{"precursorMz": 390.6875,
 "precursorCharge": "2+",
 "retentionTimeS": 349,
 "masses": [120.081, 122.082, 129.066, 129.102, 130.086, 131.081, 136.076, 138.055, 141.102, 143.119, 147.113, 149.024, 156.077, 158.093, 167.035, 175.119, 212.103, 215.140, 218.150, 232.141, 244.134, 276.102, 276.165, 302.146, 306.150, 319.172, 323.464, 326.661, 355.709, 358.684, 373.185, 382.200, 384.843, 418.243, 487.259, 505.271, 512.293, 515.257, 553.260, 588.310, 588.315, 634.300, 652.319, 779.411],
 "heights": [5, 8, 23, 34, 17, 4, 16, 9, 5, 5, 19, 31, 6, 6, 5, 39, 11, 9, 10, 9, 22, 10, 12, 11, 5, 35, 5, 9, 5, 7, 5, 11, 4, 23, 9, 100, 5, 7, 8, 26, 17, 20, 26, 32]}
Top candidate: GAM(+15.99)SVSGR
Assignment confidence: secure
PTMs: oxidation on M3
Elemental formula: C29H53N11O12S
Calculated mass: 779.3596 Da
Precursor mass error: +1.1 ppm
Matched intensity: 55%
Bond coverage: 6 of 7
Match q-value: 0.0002
Taxon: Homo sapiens
Precursor neutral mass: 779.360 Da
Residues whose order the peaks leave open: G1-A2
Annotation: 129.066 -> b2; 158.093 -> y1-NH3; 175.119 -> y1; 212.103 -> b3-CH4SO; 232.141 -> y2; 244.134 -> y5-H2O^2; 276.102 -> b3; 302.146 -> y3-NH3; 319.172 -> y3; 326.661 -> y6^2; 418.243 -> y4; 487.259 -> y5-H2O; 505.271 -> y5; 588.310 -> y6-CH4SO; 634.300 -> y6-H2O; 652.319 -> y6

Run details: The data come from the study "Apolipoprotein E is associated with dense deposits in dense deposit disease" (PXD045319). The sample was taken from Homo sapiens. FFPE kidney sections; glomeruli laser-microdissected, heat-extracted in Tris/zwittergent, reduced (TCEP), alkylated, trypsin/LysC digested; nanoLC C18 80-min gradient, DDA on Orbitrap Exploris 480 or Q Exactive HF. Conditions of this sample: material: laser-microdissected glomeruli (FFPE kidney biopsy). Protease for the digest: trypsin.